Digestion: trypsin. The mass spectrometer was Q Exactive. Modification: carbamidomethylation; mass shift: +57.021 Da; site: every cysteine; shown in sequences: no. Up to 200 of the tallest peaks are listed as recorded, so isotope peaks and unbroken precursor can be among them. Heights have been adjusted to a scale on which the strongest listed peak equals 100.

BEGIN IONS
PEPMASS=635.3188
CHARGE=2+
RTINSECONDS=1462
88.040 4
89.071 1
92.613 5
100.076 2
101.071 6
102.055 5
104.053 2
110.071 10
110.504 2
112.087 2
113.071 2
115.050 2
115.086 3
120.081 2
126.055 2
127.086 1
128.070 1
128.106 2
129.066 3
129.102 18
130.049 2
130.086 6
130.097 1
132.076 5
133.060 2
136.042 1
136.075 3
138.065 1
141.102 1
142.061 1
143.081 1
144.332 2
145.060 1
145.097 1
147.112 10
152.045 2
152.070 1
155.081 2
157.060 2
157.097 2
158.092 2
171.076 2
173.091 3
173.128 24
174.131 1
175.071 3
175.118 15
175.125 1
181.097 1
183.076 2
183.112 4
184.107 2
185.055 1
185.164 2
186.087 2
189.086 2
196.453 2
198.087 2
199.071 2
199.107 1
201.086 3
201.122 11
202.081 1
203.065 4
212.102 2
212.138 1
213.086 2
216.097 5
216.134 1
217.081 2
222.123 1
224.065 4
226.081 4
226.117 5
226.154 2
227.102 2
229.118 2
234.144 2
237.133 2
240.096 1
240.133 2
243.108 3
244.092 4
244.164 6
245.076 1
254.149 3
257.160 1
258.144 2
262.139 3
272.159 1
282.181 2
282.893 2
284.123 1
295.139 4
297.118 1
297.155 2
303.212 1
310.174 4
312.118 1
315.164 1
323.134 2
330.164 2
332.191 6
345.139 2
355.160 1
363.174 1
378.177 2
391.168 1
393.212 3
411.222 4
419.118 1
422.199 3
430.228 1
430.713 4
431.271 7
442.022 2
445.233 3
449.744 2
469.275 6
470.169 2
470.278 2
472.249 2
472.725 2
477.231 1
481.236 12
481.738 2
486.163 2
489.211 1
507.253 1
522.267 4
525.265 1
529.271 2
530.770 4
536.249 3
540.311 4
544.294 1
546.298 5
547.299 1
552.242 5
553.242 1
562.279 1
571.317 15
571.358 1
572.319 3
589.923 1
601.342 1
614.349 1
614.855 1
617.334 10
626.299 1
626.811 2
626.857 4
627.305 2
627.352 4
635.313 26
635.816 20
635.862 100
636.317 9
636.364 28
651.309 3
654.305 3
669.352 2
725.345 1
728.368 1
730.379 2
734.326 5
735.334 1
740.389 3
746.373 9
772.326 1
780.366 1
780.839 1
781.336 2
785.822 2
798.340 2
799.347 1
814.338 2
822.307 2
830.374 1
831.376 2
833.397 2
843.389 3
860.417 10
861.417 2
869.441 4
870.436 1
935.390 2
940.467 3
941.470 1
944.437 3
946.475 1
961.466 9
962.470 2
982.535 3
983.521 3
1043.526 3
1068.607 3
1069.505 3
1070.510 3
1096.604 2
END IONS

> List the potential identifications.
TVEAEAEAPQPK
Probability: 0.99
Not ruled out: n/a

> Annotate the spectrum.
635.31  p++
173.13  a2+
635.82  p++ iso1
129.10  y1-H2O+
201.12  b2+
147.11  y1+
636.32  p++ iso2
244.16  y2+
101.07  imm(Q)
130.09  y1-NH3+
469.28  y4+
102.06  imm(E)
183.11  b2-H2O+
540.31  y5+
740.39  y7+
1069.51  y10+
940.47  y9+
1070.51  y10+ iso1
470.28  y4+ iso1
669.35  y6+
226.15  y2-H2O+
330.16  b3+
174.13  a2+ iso1
941.47  y9+ iso1

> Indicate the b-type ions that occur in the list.
b2 and b3.

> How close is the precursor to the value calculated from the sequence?
The calculated m/z is 635.3197, so the error is -1.4 ppm.

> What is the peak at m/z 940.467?
Peak m/z 940.467 -> y9+: the last 9 residues (AEAEAPQPK), charge 1+.